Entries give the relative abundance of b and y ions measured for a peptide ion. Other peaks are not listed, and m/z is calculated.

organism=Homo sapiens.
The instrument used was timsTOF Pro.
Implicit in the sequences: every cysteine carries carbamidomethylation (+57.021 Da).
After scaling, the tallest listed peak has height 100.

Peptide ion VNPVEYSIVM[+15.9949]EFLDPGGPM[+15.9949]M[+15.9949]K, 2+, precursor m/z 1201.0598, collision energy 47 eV
294.148 44 y2
311.171 39 b3
410.240 33 b4
538.236 31 y4
539.282 33 b5
595.258 12 y5
652.279 6 y6
702.346 29 b6
749.332 100 y7
789.378 16 b7
864.359 12 y8
902.462 27 b8
977.443 13 y9
1001.530 6 b9
1124.511 27 y10
1148.566 36 b10
1253.554 27 y11
1277.608 6 b11
1400.589 31 y12
1424.677 29 b12
1499.658 5 y13

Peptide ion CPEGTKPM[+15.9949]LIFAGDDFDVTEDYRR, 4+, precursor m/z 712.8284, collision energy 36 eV
258.091 45 b2
387.133 81 b3
420.204 41 y6^2
469.738 62 y7^2
494.283 34 y3
515.738 44 b9^2
527.252 100 y8^2
545.202 81 b5
572.280 74 b10^2
600.786 86 y9^2
609.310 20 y4
658.299 89 y10^2
673.297 54 b6
681.333 23 b12^2
715.813 34 y11^2
738.353 71 y5
744.323 65 y12^2
779.842 68 y13^2
824.871 38 b15^2
839.401 29 y6
853.376 96 y14^2
898.405 30 b16^2
909.918 98 y15^2
938.469 47 y7
966.460 54 y16^2
1053.496 20 y8
1088.504 64 y18^2
1178.011 30 b21^2
1200.564 43 y9

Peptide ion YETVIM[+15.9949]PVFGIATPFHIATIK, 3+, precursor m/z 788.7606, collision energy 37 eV
293.113 53 b2
361.245 8 y3
394.161 62 b3
415.250 18 y7^2
432.282 33 y4
463.777 45 y8^2
493.229 27 b4
514.300 54 y9^2
545.366 25 y5
549.819 5 y10^2
606.313 30 b5
634.872 58 y12^2
682.425 32 y6
708.406 36 y13^2
753.349 43 b6
757.940 48 y14^2
806.466 100 y15^2
829.493 33 y7
850.401 20 b7
879.984 43 y16^2
926.546 38 y8
936.526 31 y17^2
949.470 5 b8
986.060 37 y18^2
1027.594 38 y9
1036.584 18 y19^2
1098.631 40 y10
1101.106 36 y20^2
1153.560 12 b10
1211.715 13 y11
1268.736 7 y12
1415.805 30 y13
1438.729 26 b13
1611.926 5 y15

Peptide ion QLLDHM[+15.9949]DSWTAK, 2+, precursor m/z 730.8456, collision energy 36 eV
242.150 88 b2
470.261 64 b4
592.309 87 y5
607.320 15 b5
707.336 49 y6
854.371 55 y7
991.430 100 y8
1106.457 18 y9
1219.541 76 y10
1243.541 34 b10

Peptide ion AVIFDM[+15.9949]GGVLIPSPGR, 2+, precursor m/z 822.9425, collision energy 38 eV
232.140 70 y2
284.197 43 b3
513.278 100 y5
546.292 77 b5
626.362 65 y6
739.446 45 y7
906.439 16 b9
1361.688 29 y13
1413.745 32 b14

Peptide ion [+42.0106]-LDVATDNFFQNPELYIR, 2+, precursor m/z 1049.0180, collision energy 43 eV
271.129 50 b2
288.203 100 y2
370.197 32 b3
441.234 95 b4
451.266 51 y3
542.282 59 b5
564.350 48 y4
657.309 24 b6
693.393 57 y5
771.352 26 b7
790.446 55 y6
904.489 58 y7
918.420 40 b8
1032.547 10 y8
1065.489 30 b9
1179.616 48 y9
1307.590 10 b11
1326.684 27 y10
1440.727 12 y11
1555.754 25 y12

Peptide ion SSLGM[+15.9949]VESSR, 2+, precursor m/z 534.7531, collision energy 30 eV
345.177 100 b4
349.183 59 y3
478.226 54 y4
492.212 24 b5
577.294 32 y5
724.329 11 y6
781.351 67 y7
894.435 32 y8

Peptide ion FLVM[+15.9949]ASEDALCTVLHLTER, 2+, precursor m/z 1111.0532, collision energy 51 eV
405.209 100 y3
578.301 74 b5
655.352 36 y5
768.436 56 y6
867.505 60 y7
1128.583 36 y9

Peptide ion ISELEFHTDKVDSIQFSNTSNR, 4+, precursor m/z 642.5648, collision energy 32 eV
289.162 50 y2
330.166 23 b3
376.194 45 y3
477.225 39 y8^2
477.242 60 y4
577.283 23 y10^2
591.284 58 y5
678.317 100 y6
707.846 84 b12^2
719.361 23 b6
825.385 31 y7
871.933 13 b15^2
953.444 37 y8